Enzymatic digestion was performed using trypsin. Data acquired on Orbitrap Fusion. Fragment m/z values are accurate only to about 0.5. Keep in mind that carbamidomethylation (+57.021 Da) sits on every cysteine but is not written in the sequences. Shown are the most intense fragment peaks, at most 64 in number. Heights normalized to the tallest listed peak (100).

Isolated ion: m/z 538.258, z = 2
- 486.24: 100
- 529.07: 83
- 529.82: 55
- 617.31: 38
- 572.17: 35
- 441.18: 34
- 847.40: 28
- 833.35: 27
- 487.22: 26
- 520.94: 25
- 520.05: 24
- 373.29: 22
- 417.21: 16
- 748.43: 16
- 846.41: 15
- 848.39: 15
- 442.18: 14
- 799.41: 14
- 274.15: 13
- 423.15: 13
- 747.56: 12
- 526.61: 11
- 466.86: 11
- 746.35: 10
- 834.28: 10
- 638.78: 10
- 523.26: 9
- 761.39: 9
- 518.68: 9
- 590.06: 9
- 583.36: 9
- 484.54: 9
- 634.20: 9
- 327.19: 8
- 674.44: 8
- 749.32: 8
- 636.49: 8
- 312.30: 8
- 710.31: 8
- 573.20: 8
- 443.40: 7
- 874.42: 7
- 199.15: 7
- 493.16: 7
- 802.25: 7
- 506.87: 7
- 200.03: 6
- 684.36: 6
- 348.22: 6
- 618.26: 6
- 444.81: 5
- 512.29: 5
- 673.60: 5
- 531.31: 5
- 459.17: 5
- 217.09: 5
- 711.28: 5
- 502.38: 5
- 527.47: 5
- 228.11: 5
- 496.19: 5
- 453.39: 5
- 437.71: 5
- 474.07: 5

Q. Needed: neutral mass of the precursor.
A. Result 1074.501 Da; calc: (m/z − 1.00728) × 2.

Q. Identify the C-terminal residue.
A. Arginine (R)

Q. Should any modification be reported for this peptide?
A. No, there is none to report.

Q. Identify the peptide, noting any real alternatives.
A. ELSEMPDVR - 99%

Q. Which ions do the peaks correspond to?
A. {"y4": 486.24, "parent-H2O++": 529.07, "y5": 617.31, "b5-H2O": 572.17, "b4-H2O": 441.18, "y7": 833.35, "y4 M+1": 487.22, "y7++": 417.21, "y2": 274.15, "y6": 746.35, "y7 M+1": 834.28, "b5-H2O M+1": 573.20, "b7": 802.25, "y5 M+1": 618.26, "b4": 459.17}

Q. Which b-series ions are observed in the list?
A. b4 and b7.

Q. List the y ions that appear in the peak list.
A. y2, y4, y5, y6 and y7.

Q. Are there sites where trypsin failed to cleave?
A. The peptide contains none.